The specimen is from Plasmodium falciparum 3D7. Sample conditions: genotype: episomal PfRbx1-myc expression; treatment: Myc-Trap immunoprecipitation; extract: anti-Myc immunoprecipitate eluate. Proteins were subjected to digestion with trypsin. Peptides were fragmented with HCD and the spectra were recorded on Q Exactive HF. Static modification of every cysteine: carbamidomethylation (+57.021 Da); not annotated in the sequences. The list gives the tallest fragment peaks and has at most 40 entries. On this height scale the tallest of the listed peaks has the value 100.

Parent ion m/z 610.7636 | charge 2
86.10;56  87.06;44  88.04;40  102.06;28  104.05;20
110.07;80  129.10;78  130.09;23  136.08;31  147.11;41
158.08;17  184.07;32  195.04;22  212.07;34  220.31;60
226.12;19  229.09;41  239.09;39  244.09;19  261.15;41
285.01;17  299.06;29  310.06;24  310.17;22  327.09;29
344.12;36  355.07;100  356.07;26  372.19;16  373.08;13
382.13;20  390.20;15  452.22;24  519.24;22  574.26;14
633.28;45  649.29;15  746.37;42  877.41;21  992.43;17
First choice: NNDMLNEENK, 99%
Mods: none | Formula: C47H77N15O21S | Error: -1.0 ppm | Explained intensity: 54% | Backbone bonds with an ion: 8 of 9 | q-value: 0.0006 | Source protein: Protein LTV1 homolog (PF3D7_0214400, O96224) | Location: 87-96 | Protein's organism: Plasmodium falciparum | Order taken from the database: none
Assigned peaks:
m/z 86.10: Imm-L/I
m/z 87.06: a1
m/z 88.04: Imm-D
m/z 102.06: Imm-E
m/z 104.05: Imm-M
m/z 129.10: y1-18
m/z 130.09: y1-17
m/z 147.11: y1
m/z 212.07: b2-17
m/z 229.09: b2
m/z 244.09: int. NE
m/z 261.15: y2
m/z 327.09: b3-17
m/z 344.12: b3
m/z 372.19: y3-18
m/z 390.20: y3
m/z 519.24: y4
m/z 633.28: y5
m/z 746.37: y6
m/z 877.41: y7
m/z 992.43: y8